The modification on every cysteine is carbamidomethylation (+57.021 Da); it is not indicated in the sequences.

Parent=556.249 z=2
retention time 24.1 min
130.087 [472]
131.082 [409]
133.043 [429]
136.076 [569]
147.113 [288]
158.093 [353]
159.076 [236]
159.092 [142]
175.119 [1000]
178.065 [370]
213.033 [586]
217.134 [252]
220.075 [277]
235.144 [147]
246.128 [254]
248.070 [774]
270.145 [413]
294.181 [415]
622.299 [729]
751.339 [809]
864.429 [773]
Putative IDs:
1. SCLESSCLR | 0.98
Modified residues: only the fixed ones
Monoisotopic mass: 1110.4798 Da
Bonds covered: 4 of 8
From protein: Clusterin (CLUL1, F6ZBU7)
Position in protein: 118-126
Taxon: Equus caballus
Neutral mass: 1110.483 Da
Order not fixed by the main ion series: S1-C2, S5-L8
Assignments:
* 133.043 = immonium C(cam)
* 158.093 = y1-NH3
* 175.119 = y1
* 220.075 = a2
* 248.070 = b2
* 622.299 = y5
* 751.339 = y6
* 864.429 = y7

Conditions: Organism(s): Equus caballus. Experimental condition: material: synovial fluid; health: osteochondrosis; extract: ProteoMiner low-abundance protein enrichment, on-bead tryptic digest. The protease here was trypsin. Analysis was carried out on Q Exactive.